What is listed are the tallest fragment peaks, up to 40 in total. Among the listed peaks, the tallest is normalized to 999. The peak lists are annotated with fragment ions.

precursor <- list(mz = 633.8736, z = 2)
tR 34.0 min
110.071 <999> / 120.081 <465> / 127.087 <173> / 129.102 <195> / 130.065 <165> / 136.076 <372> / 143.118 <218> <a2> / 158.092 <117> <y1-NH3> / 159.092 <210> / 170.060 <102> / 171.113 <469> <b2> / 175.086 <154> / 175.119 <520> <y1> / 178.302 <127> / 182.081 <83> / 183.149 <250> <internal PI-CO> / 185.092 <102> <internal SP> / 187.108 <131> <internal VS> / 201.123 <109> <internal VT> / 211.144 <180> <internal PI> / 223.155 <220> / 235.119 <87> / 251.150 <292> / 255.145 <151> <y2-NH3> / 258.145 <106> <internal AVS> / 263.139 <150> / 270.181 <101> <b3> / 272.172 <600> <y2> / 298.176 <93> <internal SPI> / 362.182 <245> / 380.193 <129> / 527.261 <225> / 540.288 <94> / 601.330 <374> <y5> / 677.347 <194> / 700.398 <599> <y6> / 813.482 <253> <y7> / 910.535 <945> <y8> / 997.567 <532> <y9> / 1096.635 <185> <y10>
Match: VAVSPIVTVEPR (very strong, 99%)
Protein: Uncharacterized protein (O3P69_015352, A0AAW0T525)
Location: 1193-1204
Taxon: Scylla paramamosain
Order not fixed by the main ion series: V1-A2, T8-E10

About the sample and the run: The biological material was derived from Scylla paramamosain. Protein cleavage by trypsin. Note that the data were acquired on Orbitrap Fusion Lumos with HCD fragmentation.